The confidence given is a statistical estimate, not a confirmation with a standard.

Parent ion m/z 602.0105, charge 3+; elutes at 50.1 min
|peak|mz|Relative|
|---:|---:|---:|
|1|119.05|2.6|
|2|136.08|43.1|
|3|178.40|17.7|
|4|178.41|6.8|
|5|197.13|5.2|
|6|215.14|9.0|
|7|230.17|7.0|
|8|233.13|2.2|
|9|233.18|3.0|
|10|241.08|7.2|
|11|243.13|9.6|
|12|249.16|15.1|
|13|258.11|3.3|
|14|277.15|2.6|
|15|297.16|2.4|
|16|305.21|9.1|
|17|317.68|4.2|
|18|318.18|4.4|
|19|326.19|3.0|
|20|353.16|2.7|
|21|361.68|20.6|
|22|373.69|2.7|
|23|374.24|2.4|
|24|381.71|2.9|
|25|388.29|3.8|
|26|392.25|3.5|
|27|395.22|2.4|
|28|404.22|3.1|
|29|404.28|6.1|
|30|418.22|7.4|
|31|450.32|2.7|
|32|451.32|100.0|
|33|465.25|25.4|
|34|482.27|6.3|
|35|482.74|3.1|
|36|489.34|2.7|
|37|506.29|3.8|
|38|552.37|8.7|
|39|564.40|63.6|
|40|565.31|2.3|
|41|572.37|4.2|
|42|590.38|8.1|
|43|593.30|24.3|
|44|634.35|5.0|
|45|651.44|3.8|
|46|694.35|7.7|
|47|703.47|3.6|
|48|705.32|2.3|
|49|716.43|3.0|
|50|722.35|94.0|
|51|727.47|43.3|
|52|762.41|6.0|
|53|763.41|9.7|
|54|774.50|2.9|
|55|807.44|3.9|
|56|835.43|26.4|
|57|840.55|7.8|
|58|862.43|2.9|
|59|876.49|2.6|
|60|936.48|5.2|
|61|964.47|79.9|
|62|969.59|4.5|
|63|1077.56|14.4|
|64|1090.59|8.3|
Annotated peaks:
451.32: y1 +K(tmtpro)
564.40: y2 +L
727.47: y3 +Y
840.55: y4 +I
969.59: y5 +E
465.25: b1 +(tmtpro)-C(cam)
593.30: b2 +Q
722.35: b3 +E
835.43: b4 +I
964.47: b5 +E
1077.56: b6 +I
705.32: b3-NH3
565.31: a2
694.35: a3
807.44: a4
936.48: a5
215.14: internal EI-CO
243.13: internal EI
249.16: internal IY-CO
258.11: internal QE
277.15: internal IY
136.08: Imm-Y
305.21: intact tag
Sequence: (tmtpro)-C(cam)QEIEIYLK(tmtpro) (confidence 0.99)
Formula: C69[13C]14H136N14[15N]4O23S
Monoisotopic mass: 1803.0098 Da
Error: -0.0 ppm
Bond coverage: 8 of 8
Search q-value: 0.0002
Organism: Homo sapiens
Measured neutral mass: 1803.010 Da
Residues whose order the peaks leave open: none

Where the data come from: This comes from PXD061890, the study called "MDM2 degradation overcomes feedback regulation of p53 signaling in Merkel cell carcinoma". Species: Homo sapiens. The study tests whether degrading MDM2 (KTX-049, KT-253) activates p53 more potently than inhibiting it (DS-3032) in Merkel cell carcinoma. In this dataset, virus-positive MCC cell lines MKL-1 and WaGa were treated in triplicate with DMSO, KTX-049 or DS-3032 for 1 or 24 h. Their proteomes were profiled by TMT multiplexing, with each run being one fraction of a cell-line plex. Digestion was done with trypsin. Run on Orbitrap Fusion Lumos, fragmented with HCD.